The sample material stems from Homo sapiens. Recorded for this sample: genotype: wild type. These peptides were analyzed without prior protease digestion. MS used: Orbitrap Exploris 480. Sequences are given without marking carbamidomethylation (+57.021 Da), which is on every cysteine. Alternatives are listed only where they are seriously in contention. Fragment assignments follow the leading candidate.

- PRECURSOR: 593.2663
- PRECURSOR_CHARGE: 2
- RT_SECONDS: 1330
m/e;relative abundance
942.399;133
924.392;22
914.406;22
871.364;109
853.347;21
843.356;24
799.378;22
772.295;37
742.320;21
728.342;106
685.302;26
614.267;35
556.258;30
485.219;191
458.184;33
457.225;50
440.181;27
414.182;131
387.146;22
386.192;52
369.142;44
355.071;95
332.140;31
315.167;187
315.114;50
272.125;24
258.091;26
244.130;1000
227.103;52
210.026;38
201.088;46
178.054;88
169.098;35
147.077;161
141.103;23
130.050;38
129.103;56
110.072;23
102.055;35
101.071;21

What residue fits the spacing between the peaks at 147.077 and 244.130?
Gap of 97.053 observed, consistent with residue mass 97.053 for proline (P).

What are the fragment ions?
101.071 = immonium Q; 102.055 = a1+; 130.050 = y1-NH3+; 141.103 = int(AP-CO); 147.077 = y1+; 169.098 = int(AP); 201.088 = int(AE); 227.103 = y2-NH3+; 244.130 = y2+; 258.091 = int(PC); 272.125 = int(AEA); 315.114 = int(PCG); 315.167 = y3+; 369.142 = b4-H2O+; 414.182 = int(PCGV); 440.181 = b5-H2O+; 485.219 = int(PCGVA); 614.267 = y6-NH3+; 728.342 = y7+; 772.295 = b8+; 799.378 = y8+; 853.347 = b9-H2O+; 871.364 = b9+; 914.406 = a10+; 924.392 = b10-H2O+; 942.399 = b10+

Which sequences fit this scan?
EGAEAPCGVAPQ
Certainty: 99%

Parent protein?
Prostasin (PRSS8, Q16651), residues 31 to 42.

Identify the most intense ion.
mz=244.130; ion=y2+; description=the last 2 residues (PQ), charge 1+

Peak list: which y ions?
y1, y2, y3, y7 and y8.